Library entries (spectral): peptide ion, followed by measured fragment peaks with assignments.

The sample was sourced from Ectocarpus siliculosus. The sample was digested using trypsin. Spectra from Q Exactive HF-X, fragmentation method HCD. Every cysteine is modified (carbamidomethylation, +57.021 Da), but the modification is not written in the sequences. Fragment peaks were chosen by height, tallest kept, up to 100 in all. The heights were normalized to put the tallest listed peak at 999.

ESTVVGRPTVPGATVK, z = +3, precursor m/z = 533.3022
120.081 = 203
126.055 = 64
129.102 = 210 "y1-18"
130.086 = 135 "y1-17"
136.076 = 62
147.113 = 270 "y1"
155.081 = 37 "int PG"
155.118 = 57
157.133 = 27
171.077 = 102
171.113 = 22 "int PT-28"
171.149 = 24
173.129 = 210
175.118 = 68
181.061 = 40
183.113 = 36
189.087 = 130 "a2"
197.103 = 39
199.071 = 111 "b2-18"
199.107 = 21 "int PT"
201.123 = 84 "y4-17^2"
214.130 = 43 "int GR"
215.004 = 74
217.081 = 60 "b2"
226.118 = 57 "int PGA"
228.171 = 36 "y2-18"
234.145 = 28
246.181 = 110 "y2"
254.113 = 55
264.098 = 52
282.108 = 95
286.674 = 175 "y6^2"
300.119 = 159 "b3-18"
302.256 = 23
302.293 = 24
309.155 = 80
313.198 = 56 "int VGR"
318.130 = 33 "b3"
327.166 = 64 "int PGAT"
335.172 = 127
338.674 = 55
339.173 = 57
347.228 = 68 "y3"
353.182 = 131
363.167 = 27
371.192 = 194
381.177 = 94
399.187 = 176 "b4-18"
408.225 = 46
410.224 = 24
426.230 = 29
450.246 = 60
459.760 = 31
468.762 = 32
475.285 = 52 "y5"
483.306 = 28
493.290 = 27
511.298 = 76
513.310 = 31 "y10^2"
541.726 = 23
541.819 = 675 "y11^2"
554.326 = 26 "y6-18"
561.278 = 22
566.334 = 22
572.340 = 336 "y6"
579.288 = 45
582.351 = 75 "y12-18^2"
582.844 = 37 "y12-17^2"
591.243 = 27
591.354 = 999 "y12^2"
610.368 = 101
640.888 = 287 "y13^2"
659.285 = 49
676.340 = 128
677.344 = 148
691.412 = 193 "y14^2"
709.429 = 40
712.432 = 23
734.921 = 70 "y15^2"
736.416 = 23
790.389 = 26
806.361 = 26
807.355 = 26
810.474 = 41
819.437 = 28
824.381 = 21
834.550 = 22
835.477 = 39
837.456 = 40
869.513 = 90 "y9"
891.465 = 32
892.482 = 22
908.531 = 38
909.496 = 35
918.514 = 41
936.523 = 104
980.544 = 30
1007.602 = 30 "y10-18"
1008.567 = 43
1035.589 = 74
Probability correct: 99%

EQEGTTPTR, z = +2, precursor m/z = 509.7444
72.082 = 47
84.045 = 102 "Imm-E-18"
84.082 = 168
86.097 = 49
88.040 = 27
101.108 = 31
102.056 = 220 "a1"
110.072 = 80
115.087 = 63
120.081 = 243
129.066 = 204
129.103 = 614
130.087 = 94
131.082 = 51
143.082 = 97
145.061 = 25
147.077 = 72
147.113 = 453
157.109 = 29 "y1-18"
159.077 = 79
169.098 = 31
175.120 = 156 "y1"
181.061 = 33
185.093 = 28
186.124 = 44
187.071 = 31
189.087 = 72
195.077 = 39
199.073 = 28
199.108 = 30
200.140 = 29
212.103 = 77
214.119 = 42
216.135 = 116
216.379 = 62
217.082 = 456
223.156 = 44
231.098 = 37
234.118 = 28
234.145 = 791
240.098 = 274 "b2-18"
241.084 = 84 "b2-17"
245.078 = 69
248.160 = 43
249.124 = 116
251.151 = 133
258.109 = 58 "b2"
259.091 = 27
262.140 = 103
276.171 = 126
277.120 = 125
294.182 = 999
298.109 = 38
302.272 = 34
338.184 = 32
345.177 = 39
346.225 = 31
352.114 = 62
356.193 = 34 "y3-17"
363.189 = 60
364.152 = 136
364.233 = 33
369.142 = 36 "b3-18"
373.220 = 287 "y3"
405.212 = 43
410.179 = 72
423.225 = 38
424.577 = 49
424.910 = 39
436.217 = 29 "y8-18^2"
438.237 = 27
451.725 = 25
461.920 = 34
466.256 = 39
467.928 = 26
474.275 = 97
477.267 = 41
483.226 = 32
492.246 = 99
500.750 = 53
505.267 = 30
535.292 = 51
543.808 = 39
544.313 = 63
547.948 = 33
552.756 = 25
553.255 = 29
553.958 = 31
575.315 = 67 "y5"
590.966 = 35
591.302 = 34
591.634 = 24
596.967 = 39
631.316 = 31
632.338 = 203 "y6"
636.861 = 33
733.391 = 38
743.364 = 51 "y7-18"
761.381 = 222 "y7"
778.395 = 75
Probability correct: 99%

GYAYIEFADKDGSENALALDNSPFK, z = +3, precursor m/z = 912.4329
193.097 = 383 "a2"
207.112 = 90 "int YA-28"
217.134 = 49 "int PF-28"
221.092 = 436 "b2"
235.107 = 95 "int YA"
243.133 = 75 "int IE"
244.129 = 45 "int DK"
245.128 = 60 "int PF"
247.107 = 46
249.159 = 118
261.126 = 53
277.155 = 80 "y2-17"
288.203 = 58
292.129 = 672 "b3"
294.181 = 52 "y2"
348.194 = 51 "int AYI"
360.194 = 53
391.234 = 380 "y3"
405.217 = 50
406.201 = 51
410.168 = 55
427.196 = 158 "a4"
455.191 = 209 "b4"
477.233 = 39 "int AYIE"
478.266 = 118 "y4"
523.253 = 61
540.282 = 100 "a5"
541.278 = 38
568.275 = 96 "b5"
575.281 = 41 "y5-17"
584.237 = 44
592.309 = 260 "y5"
624.283 = 46
690.308 = 39 "y6-17"
697.322 = 53 "b6"
702.304 = 44
706.308 = 40
707.335 = 356 "y6"
721.316 = 42
789.384 = 164 "y15^2"
799.350 = 40
800.324 = 39
803.394 = 44 "y7-17"
817.320 = 76
820.418 = 562 "y7"
844.396 = 52 "b7"
850.355 = 51
853.430 = 80 "y16^2"
853.918 = 68
859.400 = 38
866.374 = 129 "b16^2"
866.882 = 157 "b16^2 M+1"
873.433 = 49
874.441 = 64
888.377 = 51
891.456 = 999 "y8"
895.456 = 50
902.465 = 105
903.454 = 66
903.926 = 48
933.425 = 41
946.454 = 93 "y18^2"
963.438 = 37
964.398 = 58
965.418 = 38
1002.452 = 38
1004.539 = 511 "y9"
1011.487 = 58
1011.967 = 41
1019.987 = 102 "y19^2"
1035.442 = 72
1067.494 = 55
1075.578 = 191 "y10"
1075.998 = 111 "y20-17^2"
1076.541 = 124
1084.511 = 185 "y20^2"
1086.001 = 46
1088.546 = 128
1093.446 = 75
1094.472 = 64
1132.544 = 51 "y21-17^2"
1141.063 = 123 "y21^2"
1164.478 = 74
1173.553 = 49
1189.623 = 145 "y11"
1191.602 = 37
1201.629 = 62
1222.580 = 72 "y22^2"
1258.092 = 39 "y23^2"
1259.583 = 38
1260.537 = 38
1262.559 = 38
1274.559 = 47
1277.565 = 81
1306.688 = 51
1307.692 = 51
1318.638 = 43
1462.713 = 86 "y14"
1564.761 = 39
1577.744 = 79 "y15"
Probability correct: 99%

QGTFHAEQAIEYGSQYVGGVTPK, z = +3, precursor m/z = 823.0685
171.077 = 62
210.088 = 48
218.060 = 59
226.155 = 34 "y2-18"
227.049 = 161
228.098 = 128
234.091 = 146
244.166 = 197 "y2"
246.147 = 34
262.086 = 313
275.076 = 47
319.107 = 36
327.167 = 73
330.183 = 48
332.161 = 37
345.175 = 36
345.216 = 124 "y3"
404.197 = 103
436.182 = 34 "int YGSQ"
441.199 = 59 "b8-18^2"
450.203 = 67 "b8^2"
460.222 = 105
461.219 = 189
463.218 = 35 "int IEYG"
464.251 = 41
474.236 = 54
476.717 = 82 "b9-18^2"
477.211 = 72 "b9-17^2"
480.246 = 85
485.723 = 153 "b9^2"
492.246 = 39
501.303 = 40 "y5"
509.271 = 103 "y10-18^2"
527.288 = 37
533.266 = 33 "b10-18^2"
543.261 = 38
558.326 = 198 "y6"
561.265 = 56
562.264 = 137
597.783 = 37 "b11-18^2"
606.785 = 58 "b11^2"
642.306 = 31 "b6"
656.344 = 44
657.393 = 168 "y7"
674.353 = 61
692.362 = 31
737.301 = 80
754.316 = 55 "b7-17"
771.346 = 49 "b7"
790.954 = 32
791.455 = 40
820.458 = 193 "y8"
882.374 = 76 "b8-17"
899.408 = 42 "b8"
901.410 = 36
919.435 = 483
926.547 = 140
927.565 = 47
931.492 = 33 "y9-17"
948.515 = 63 "y9"
952.425 = 36 "b9-18"
953.413 = 151 "b9-17"
970.439 = 174 "b9"
1010.438 = 45
1010.945 = 162
1027.600 = 60
1030.450 = 34
1035.550 = 94 "y10"
1046.459 = 117
1049.479 = 46
1065.510 = 31 "b10-18"
1066.496 = 106 "b10-17"
1074.485 = 43
1074.974 = 249
1083.522 = 72 "b10"
1085.510 = 31
1092.569 = 197 "y11"
1094.493 = 62
1094.980 = 54
1101.454 = 44
1103.013 = 152
1103.485 = 999
1105.467 = 74
1194.557 = 30 "b11-18"
1195.547 = 85 "b11-17"
1201.641 = 114
1212.561 = 73 "b11"
1229.511 = 40
1230.518 = 59
1255.632 = 104 "y12"
1259.536 = 35
1286.531 = 205
1287.534 = 243
1313.755 = 47
1384.673 = 87 "y13"
1469.659 = 58
1548.614 = 31
1644.699 = 36
1745.731 = 43
1802.772 = 31
Probability correct: 99%